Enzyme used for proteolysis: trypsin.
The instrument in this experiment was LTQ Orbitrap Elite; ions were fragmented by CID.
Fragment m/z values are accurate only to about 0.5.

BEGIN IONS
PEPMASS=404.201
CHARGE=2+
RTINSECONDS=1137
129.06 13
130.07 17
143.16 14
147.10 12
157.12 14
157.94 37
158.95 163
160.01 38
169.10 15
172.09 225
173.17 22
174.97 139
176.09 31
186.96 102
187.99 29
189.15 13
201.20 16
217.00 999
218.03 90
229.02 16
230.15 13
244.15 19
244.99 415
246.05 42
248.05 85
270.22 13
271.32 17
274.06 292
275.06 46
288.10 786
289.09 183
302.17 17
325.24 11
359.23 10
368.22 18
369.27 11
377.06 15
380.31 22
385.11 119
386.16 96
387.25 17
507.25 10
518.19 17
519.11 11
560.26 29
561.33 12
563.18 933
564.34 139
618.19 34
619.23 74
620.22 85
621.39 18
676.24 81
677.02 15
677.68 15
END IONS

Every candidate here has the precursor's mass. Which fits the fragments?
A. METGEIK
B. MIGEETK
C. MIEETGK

Answer: B

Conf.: 0.99
Fragment matches:
| m/z | ion |
|---|---|
| 217.00 | a2 |
| 244.99 | b2 |
| 248.05 | y2 |
| 274.06 | a3 |
| 560.26 | b5 |
| 561.33 | b5 13C |
| 563.18 | y5 |
| 564.34 | y5 13C |
| 676.24 | y6 |